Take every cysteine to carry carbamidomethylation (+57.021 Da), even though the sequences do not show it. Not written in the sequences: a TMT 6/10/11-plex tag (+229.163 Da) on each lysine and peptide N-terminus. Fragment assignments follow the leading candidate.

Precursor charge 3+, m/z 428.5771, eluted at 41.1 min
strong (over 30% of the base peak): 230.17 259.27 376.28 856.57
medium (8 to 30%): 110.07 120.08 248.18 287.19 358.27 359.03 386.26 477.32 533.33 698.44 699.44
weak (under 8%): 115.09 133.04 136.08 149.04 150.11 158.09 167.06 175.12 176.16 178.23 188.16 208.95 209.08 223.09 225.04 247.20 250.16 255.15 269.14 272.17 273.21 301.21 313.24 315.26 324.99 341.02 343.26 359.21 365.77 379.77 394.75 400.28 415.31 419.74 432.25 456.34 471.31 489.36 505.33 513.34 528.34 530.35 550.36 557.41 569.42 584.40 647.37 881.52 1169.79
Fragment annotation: {"376.28": "y1", "477.32": "y2", "287.19": "b1", "386.26": "b2", "533.33": "b3", "647.37": "b4", "358.27": "a2", "505.33": "a3", "120.08": "immonium F", "133.04": "immonium C(cam)", "230.17": "tag ion"}
Candidate: GVFNCTK [very strong, 98%]
Mods: only the fixed ones; Molecular formula: C51[13C]8H96N12[15N]2O15S; Share of listed intensity explained: 30%; Bond coverage: 6 of 6; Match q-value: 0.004; Protein's organism: Bacillus subtilis

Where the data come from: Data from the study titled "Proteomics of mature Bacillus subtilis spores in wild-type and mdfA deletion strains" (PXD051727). The sample analysed here came from Bacillus subtilis PY79. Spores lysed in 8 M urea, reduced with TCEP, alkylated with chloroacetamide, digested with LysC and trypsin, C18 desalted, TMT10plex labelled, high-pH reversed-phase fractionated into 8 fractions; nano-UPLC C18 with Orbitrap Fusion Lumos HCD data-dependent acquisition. Experimental condition: strain: PY79; material: mature spores; extract: high pH reversed-phase peptide fraction; fraction: 7. Protease used: trypsin.